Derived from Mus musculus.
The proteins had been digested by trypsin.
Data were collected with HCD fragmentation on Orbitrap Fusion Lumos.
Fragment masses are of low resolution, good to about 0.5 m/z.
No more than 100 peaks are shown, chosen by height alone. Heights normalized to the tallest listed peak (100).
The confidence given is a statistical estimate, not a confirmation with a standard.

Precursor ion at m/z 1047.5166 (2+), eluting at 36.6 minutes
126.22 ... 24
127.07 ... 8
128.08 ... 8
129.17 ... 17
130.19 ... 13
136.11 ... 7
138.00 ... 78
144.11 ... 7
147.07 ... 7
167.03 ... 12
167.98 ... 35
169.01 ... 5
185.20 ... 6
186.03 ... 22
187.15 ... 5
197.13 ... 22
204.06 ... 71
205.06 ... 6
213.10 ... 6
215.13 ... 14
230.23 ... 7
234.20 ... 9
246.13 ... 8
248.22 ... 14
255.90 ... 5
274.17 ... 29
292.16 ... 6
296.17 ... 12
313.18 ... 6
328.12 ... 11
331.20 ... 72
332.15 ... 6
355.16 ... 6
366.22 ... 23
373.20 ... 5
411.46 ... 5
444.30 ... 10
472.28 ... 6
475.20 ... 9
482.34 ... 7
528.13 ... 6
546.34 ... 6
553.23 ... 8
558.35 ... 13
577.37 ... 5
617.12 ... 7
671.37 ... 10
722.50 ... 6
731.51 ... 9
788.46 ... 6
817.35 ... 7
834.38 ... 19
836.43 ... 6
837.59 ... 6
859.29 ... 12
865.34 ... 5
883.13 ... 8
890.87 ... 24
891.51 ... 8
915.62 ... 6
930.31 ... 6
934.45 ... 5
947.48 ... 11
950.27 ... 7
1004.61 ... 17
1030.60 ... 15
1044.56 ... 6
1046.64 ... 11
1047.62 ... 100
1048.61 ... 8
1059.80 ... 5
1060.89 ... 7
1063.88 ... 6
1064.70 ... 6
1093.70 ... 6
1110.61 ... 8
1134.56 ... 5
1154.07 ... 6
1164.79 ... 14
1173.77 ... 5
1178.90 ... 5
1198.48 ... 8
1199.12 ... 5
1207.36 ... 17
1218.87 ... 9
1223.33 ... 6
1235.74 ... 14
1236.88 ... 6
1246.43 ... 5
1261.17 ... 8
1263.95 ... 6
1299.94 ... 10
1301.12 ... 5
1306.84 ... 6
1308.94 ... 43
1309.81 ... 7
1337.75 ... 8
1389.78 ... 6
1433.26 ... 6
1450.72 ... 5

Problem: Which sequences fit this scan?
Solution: LTVPDDM[Oxidation]AANCIYLNIPSK
Estimated confidence: 0.99

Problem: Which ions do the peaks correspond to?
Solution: 129.17 (y1-H2O); 136.11 (immonium Y); 147.07 (y1); 197.13 (b2-H2O); 215.13 (b2); 234.20 (y2); 296.17 (b3-H2O); 313.18 (y3-H2O); 331.20 (y3); 411.46 (b4); 444.30 (y4); 558.35 (y5); 671.37 (y6); 788.46 (b7); 834.38 (y7); 859.29 (b8); 890.87 (y16²⁺); 930.31 (b9); 947.48 (y8); 1044.56 (b10); 1235.74 (y11); 1236.88 (y11+i); 1306.84 (y12)

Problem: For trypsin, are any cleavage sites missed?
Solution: Zero.

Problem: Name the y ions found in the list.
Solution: y1, y2, y3, y4, y5, y6, y7, y8, y11, y12 and y16.

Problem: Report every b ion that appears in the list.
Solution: b2, b4, b7, b8, b9 and b10.